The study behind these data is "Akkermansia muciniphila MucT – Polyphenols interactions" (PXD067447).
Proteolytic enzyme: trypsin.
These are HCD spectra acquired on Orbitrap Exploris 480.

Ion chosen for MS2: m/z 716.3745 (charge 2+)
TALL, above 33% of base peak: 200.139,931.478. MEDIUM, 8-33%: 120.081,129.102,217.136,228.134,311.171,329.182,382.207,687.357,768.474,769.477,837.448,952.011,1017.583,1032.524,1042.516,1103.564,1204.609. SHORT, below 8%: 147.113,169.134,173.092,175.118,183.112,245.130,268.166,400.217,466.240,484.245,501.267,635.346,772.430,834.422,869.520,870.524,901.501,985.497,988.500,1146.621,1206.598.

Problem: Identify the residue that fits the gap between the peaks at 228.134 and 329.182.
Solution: The residue mass of threonine (T) is 101.048, which matches the gap of 101.048.

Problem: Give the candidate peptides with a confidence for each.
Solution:
1) NLTATPFPGWATR	secure

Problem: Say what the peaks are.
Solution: 931.478: y8, 200.139: a2, 1204.609: y11, 228.134: b2, 1032.524: y9, 687.357: y6, 1103.564: y10, 311.171: b3-H2O, 120.081: imm F, 382.207: b4-H2O, 329.182: b3, 173.092: internal-TA, 245.130: internal-PF, 466.240: y8++, 501.267: b5, 834.422: y7, 175.118: y1, 484.245: b5-NH3, 400.217: b4

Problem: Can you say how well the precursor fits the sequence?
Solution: The calculated m/z equals 716.3726; accordingly, the error equals +2.7 ppm.

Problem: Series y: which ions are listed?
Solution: y1, y6, y7, y8, y9, y10 and y11.

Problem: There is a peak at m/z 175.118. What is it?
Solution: The peak at m/z 175.118 is assigned to y1, which represents the last residue (R), charge 1+.

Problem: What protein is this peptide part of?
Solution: ATP:guanido phosphotransferase (Amuc_0058, B2ULB5), residues 34 to 46.